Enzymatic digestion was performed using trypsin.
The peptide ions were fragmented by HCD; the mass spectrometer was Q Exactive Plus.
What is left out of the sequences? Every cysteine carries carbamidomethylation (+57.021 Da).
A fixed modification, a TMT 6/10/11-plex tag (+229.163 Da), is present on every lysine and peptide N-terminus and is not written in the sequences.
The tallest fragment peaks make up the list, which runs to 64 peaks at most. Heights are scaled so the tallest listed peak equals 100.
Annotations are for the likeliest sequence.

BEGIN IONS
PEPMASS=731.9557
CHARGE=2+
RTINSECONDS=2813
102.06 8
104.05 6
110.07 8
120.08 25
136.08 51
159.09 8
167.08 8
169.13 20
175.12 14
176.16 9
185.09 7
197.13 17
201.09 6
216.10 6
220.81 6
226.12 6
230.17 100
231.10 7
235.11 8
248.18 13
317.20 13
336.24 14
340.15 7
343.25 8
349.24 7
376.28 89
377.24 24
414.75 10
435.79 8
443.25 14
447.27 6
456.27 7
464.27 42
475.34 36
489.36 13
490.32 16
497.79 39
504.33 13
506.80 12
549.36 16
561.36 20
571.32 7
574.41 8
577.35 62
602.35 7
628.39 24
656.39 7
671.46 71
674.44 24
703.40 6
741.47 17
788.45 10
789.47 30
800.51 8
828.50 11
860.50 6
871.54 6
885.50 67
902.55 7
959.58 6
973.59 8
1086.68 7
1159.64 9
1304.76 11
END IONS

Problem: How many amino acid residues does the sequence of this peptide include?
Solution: Peptide length = 9 residues.

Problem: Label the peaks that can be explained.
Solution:
mz,ion
120.08,immonium F
230.17,whole tag
349.24,a1
376.28,y1
377.24,b1
490.32,b2
504.33,y2
561.36,b3
674.44,b4
789.47,b5
860.50,b6
902.55,y6
959.58,b7
973.59,y7
1086.68,y8

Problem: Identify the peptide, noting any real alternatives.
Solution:
  FLAIDAVQK 0.99
Probably mixed in: IVADLSTTEYAEPVVK, 3+, precursor 731.75. Ions: y2 475.34, y3 574.41, b4 628.39, y4 671.46, b5 741.47, y5 800.51, b6 828.50, y6 871.54, b9 1159.64